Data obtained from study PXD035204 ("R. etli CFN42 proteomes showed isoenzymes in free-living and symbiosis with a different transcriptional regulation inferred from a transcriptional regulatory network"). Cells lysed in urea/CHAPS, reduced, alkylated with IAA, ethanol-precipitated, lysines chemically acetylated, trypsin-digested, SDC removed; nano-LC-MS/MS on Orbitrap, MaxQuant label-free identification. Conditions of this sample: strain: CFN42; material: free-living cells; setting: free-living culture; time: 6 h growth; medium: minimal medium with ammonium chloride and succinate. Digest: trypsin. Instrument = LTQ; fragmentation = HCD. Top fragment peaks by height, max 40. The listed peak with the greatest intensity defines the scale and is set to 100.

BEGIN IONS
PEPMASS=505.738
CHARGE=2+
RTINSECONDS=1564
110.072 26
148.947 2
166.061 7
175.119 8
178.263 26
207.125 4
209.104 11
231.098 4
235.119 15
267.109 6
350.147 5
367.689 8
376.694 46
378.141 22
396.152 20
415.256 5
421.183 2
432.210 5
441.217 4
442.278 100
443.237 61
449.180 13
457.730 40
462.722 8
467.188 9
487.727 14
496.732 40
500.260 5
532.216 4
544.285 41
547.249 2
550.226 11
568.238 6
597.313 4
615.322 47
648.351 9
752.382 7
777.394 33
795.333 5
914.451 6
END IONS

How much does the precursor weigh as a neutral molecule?
Neutral mass = 2 × (m/z − 1.00728) = 1009.461 Da.

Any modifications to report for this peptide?
Negative.

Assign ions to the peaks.
110.072: immonium H, 175.119: y1, 209.104: internal HA, 231.098: a2, 267.109: internal EH, 367.689: y8-H2O++, 376.694: y8++, 378.141: b3-H2O, 396.152: b3, 432.210: y9-H2O++, 441.217: y9++, 443.237: y5, 449.180: b4-H2O, 467.188: b4, 496.732: precursor-H2O++, 544.285: y6, 550.226: b5-H2O, 568.238: b5, 597.313: y7-H2O, 615.322: y7, 752.382: y8

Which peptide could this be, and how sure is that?
1. EEHATPGGGR | 0.99

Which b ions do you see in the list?
b3, b4 and b5.

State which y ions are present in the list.
y1, y5, y6, y7, y8 and y9.

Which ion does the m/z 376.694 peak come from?
m/z 376.694: y8++, the last 8 residues (HATPGGGR), charge 2+.

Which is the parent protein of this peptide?
Hypothetical conserved protein (RHE_CH02466, Q2K7E3), residues 185 to 194.